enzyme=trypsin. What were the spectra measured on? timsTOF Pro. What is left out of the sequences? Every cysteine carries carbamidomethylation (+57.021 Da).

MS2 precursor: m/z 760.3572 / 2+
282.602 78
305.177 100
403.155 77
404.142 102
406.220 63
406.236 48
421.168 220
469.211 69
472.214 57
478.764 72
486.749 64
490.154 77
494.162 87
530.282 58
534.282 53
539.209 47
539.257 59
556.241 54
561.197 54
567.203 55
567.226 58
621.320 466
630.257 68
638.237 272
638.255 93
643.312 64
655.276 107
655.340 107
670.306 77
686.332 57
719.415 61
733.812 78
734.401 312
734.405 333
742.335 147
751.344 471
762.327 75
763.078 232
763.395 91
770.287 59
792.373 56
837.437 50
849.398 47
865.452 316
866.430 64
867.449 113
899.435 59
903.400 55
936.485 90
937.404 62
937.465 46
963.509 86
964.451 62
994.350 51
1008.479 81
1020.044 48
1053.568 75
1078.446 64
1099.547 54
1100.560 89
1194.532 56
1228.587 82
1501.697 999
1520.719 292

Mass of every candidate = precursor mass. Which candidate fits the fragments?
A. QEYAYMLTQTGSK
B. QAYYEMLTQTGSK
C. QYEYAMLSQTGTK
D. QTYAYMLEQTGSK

The answer is C, QYEYAMLSQTGTK.

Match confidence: 0.99
What each peak is:
751.34 → prec-18(2+)
621.32 → y6
734.41 → y7
865.45 → y8
638.24 → b5-17
421.17 → b3
655.28 → b5
404.14 → b3-17
305.18 → y3
936.49 → y9
1228.59 → y11
403.16 → b3-18
567.20 → b4-17
1099.55 → y10
534.28 → y5
406.24 → y4